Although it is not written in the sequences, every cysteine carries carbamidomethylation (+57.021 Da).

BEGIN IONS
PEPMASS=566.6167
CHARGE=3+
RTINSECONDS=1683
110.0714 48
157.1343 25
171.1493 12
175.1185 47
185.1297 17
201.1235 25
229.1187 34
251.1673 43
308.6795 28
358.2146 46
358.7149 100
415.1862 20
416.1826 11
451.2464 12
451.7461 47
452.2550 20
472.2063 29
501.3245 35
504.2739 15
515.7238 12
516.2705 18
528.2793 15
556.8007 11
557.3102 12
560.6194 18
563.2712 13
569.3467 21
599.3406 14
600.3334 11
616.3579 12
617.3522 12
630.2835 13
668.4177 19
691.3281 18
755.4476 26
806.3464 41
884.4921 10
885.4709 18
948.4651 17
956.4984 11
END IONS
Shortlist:
- DRVVVVSHDENLCR, high
Mods: only the fixed ones
Chemical formula: C69H116N24O24S
Calculated mass: 1696.8315 Da
Error: -1.9 ppm
Matched intensity: 34%
Backbone bonds with an ion: 7 of 13
From protein: Lysophospholipase D GDPD3 (GDPD3, Q7L5L3)
Species: Homo sapiens
Precursor neutral mass: 1696.828 Da
Ion assignments: 110.0714 imm H | 175.1185 y(1) | 806.3464 y(6) | 472.2063 y(7)^2+ | 755.4476 b(7) | 569.3467 b(5) | 452.2550 b(4)-H2O | 668.4177 b(6) | 560.6194 precursor-H2O^3+ | 691.3281 y(5) | 528.2793 y(13)^3+ | 504.2739 b(9)^2+ | 515.7238 y(8)^2+

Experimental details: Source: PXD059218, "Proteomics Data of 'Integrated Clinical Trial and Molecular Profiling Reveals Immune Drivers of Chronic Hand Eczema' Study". The sample comes from Homo sapiens. Proteolysis was carried out with trypsin. Setup: Orbitrap Exploris 480, HCD.